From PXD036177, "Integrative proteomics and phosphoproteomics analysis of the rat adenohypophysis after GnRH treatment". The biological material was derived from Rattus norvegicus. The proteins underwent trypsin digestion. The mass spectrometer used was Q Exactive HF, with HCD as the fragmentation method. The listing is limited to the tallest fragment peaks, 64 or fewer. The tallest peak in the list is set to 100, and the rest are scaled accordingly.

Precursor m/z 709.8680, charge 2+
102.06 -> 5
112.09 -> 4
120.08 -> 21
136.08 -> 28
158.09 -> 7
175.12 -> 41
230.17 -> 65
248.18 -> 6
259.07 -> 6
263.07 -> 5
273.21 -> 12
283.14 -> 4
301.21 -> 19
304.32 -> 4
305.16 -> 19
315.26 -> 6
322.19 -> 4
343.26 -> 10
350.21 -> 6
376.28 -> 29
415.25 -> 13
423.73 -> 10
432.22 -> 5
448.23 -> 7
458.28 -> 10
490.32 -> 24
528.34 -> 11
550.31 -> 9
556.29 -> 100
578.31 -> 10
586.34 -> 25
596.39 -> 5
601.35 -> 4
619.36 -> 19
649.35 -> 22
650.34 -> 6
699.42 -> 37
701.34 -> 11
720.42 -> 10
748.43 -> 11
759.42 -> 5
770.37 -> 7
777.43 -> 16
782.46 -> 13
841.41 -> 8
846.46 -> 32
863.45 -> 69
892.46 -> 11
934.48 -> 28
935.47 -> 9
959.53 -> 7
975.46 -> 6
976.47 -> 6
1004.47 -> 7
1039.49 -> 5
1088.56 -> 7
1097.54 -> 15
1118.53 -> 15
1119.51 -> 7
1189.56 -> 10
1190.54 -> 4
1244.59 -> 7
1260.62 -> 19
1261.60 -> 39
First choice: (+229.16)-ANYAVDAYFR
Confidence: confident, 99%
Calculated monoisotopic mass: 1417.7193 Da
Bonds covered: 9 of 9
Observed mass: 1417.721 Da
What each peak is:
- 175.12: y(1)+ +R
- 322.19: y(2)+ +F
- 556.29: y(4)+ +AY
- 770.37: y(6)+ +VD
- 841.41: y(7)+ +A
- 1004.47: y(8)+ +Y
- 1118.53: y(9)+ +N
- 301.21: b(1)+ +(+229.16)-A
- 415.25: b(2)+ +N
- 578.31: b(3)+ +Y
- 649.35: b(4)+ +A
- 748.43: b(5)+ +V
- 863.45: b(6)+ +D
- 934.48: b(7)+ +A
- 1097.54: b(8)+ +Y
- 158.09: y(1)-NH3+
- 305.16: y(2)-NH3+
- 273.21: a(1)+
- 550.31: a(3)+
- 701.34: prec-NH3++
- 112.09: imm. R-NH3
- 120.08: imm. F
- 136.08: imm. Y
- 230.17: whole tag